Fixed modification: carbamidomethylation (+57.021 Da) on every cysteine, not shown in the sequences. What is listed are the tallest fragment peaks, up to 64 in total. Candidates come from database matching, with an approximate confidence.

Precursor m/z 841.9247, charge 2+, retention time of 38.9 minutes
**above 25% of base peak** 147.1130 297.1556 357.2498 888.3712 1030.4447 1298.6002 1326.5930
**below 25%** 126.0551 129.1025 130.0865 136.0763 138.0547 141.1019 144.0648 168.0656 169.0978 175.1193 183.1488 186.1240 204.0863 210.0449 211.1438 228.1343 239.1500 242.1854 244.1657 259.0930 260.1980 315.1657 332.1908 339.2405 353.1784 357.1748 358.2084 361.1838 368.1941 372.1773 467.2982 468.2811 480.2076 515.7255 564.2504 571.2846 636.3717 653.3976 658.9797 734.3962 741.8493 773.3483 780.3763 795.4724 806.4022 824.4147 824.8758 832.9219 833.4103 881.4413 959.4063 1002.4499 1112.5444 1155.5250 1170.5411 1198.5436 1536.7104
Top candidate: VREADSDDAAPAQPLK - confident, 99%
Molecular formula: C70H115N21O27
Calculated mass: 1681.8271 Da
Bond coverage: 10 of 15
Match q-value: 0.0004
Protein's organism: Caenorhabditis elegans
Fragment matches: y1-H2O 129.10, y1-NH3 130.09, int AP-CO 141.10, y1 147.11, int AP 169.10, int PL-CO 183.15, int PL 211.14, b2-NH3 239.15, y2-H2O 242.19, y2 260.20, int PAQ 297.16, y3-H2O 339.24, y3 357.25, b3-NH3 368.19, y4-H2O 467.30, y4-NH3 468.28, b9²⁺ 480.21, b10²⁺ 515.73, b11²⁺ 564.25, b5 571.28, y6-NH3 636.37, y6 653.40, b7 773.35, y8 795.47, precursor-H2O²⁺ 832.92, precursor-NH3²⁺ 833.41, b8 888.37, b9 959.41, a10 1002.45, b10 1030.44, a12 1170.54, b12 1198.54, a13 1298.60, b13 1326.59

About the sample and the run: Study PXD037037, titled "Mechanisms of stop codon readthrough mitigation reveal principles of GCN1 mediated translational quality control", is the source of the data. The study's record names Caenorhabditis elegans and Homo sapiens. Proteolytic enzyme: trypsin. Which instrument and fragmentation? Q Exactive HF and HCD.